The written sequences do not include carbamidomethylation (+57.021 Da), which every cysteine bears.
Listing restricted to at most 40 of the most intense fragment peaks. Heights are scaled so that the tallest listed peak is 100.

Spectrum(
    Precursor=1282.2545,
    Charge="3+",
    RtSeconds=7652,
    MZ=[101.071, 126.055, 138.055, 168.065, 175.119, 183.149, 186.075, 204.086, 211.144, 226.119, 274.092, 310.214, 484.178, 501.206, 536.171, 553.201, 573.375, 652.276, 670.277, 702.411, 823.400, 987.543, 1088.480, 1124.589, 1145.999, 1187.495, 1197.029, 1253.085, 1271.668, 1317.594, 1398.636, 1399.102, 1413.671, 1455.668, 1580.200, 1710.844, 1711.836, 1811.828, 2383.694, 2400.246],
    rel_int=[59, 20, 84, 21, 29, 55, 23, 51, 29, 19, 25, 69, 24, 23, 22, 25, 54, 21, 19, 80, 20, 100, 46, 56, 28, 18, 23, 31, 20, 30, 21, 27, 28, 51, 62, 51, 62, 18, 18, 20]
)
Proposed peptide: SGQNNSVFTLYELTN[+0.9840]GEDTEDEEFHGLDEATLLR
P(correct): 85%
Alternative assignments: none close
Modifications: deamidation on N15 | Calculated mass: 3843.7235 Da | Matched intensity: 46% | Bond coverage: 13 of 33 | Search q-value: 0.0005
Matched peaks:
mz,ion
175.119,y1
573.375,y5
702.411,y6
987.543,y9
1124.589,y10
1271.668,y11
1088.480,y19++
1145.999,y20++
1253.085,y22++
1317.594,y23++
1399.102,y24++
1455.668,y25++
501.206,b5
484.178,b5-NH3
670.277,b7-NH3
101.071,Q immonium

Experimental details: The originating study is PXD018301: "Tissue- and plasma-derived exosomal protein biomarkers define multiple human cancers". Species in the dataset: Homo sapiens and Mus musculus. Sample conditions: material: exosomes from cell culture supernatant; extract: sequential ultracentrifugation, tryptic digest. The proteins had been digested by trypsin. Fragmentation: HCD.